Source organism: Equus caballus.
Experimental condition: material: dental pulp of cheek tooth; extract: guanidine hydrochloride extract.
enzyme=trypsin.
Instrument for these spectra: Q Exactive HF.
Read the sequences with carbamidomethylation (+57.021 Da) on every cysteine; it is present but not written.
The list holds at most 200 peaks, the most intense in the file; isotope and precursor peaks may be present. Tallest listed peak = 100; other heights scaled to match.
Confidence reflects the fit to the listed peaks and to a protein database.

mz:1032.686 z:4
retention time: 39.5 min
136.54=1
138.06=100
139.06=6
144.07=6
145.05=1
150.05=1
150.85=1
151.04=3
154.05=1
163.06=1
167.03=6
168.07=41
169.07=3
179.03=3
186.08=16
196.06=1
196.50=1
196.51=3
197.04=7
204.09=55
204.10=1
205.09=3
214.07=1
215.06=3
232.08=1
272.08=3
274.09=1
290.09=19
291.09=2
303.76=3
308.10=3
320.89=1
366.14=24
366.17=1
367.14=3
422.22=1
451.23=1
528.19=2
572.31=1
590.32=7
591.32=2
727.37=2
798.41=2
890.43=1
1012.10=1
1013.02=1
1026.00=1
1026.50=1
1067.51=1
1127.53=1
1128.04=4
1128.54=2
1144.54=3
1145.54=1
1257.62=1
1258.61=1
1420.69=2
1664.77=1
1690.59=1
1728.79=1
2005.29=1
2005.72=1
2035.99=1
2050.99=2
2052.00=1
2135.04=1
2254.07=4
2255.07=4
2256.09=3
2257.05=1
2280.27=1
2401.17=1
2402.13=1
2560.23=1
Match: SSLN[+2074.7094]QTYICSVAHPASSTK picked at isotope +2
ID confidence: good
Mods: an N-glycan of composition HexNAc4Hex4NeuGc2 on N4
Calculated monoisotopic mass: 4124.6884 Da
Explained intensity: 84%
Cleavages seen: 5 of 18
Protein's organism: Equus caballus
Observed mass: 4126.715 Da (M+2 peak)
Stretches of unproven order: S1-T6, Y7-I8, C9-V11, P14-K19
Fragment assignments: 138.06 oxonium HexNAc fragment, 204.09 oxonium HexNAc, 168.07 oxonium HexNAc-2H2O, 366.14 oxonium HexHexNAc, 290.09 oxonium NeuGc-H2O, 186.08 oxonium HexNAc-H2O, 590.32 y_6, 139.06 oxonium HexNAc fragment isotope, 144.07 oxonium HexNAc fragment, 2255.07 Y1 isotope, 2254.07 Y1, 205.09 oxonium HexNAc isotope, 367.14 oxonium HexHexNAc isotope, 2256.09 Y1 2nd isotope, 169.07 oxonium HexNAc-2H2O isotope, 308.10 oxonium NeuGc, 1144.54 y_11, 798.41 y_8, 2050.99 Y0, 528.19 oxonium Hex2HexNAc, 727.37 y_7, 291.09 oxonium NeuGc-H2O isotope, 1420.69 y_13, 591.32 y_6 isotope, 2052.00 Y0 isotope, 1145.54 y_11 isotope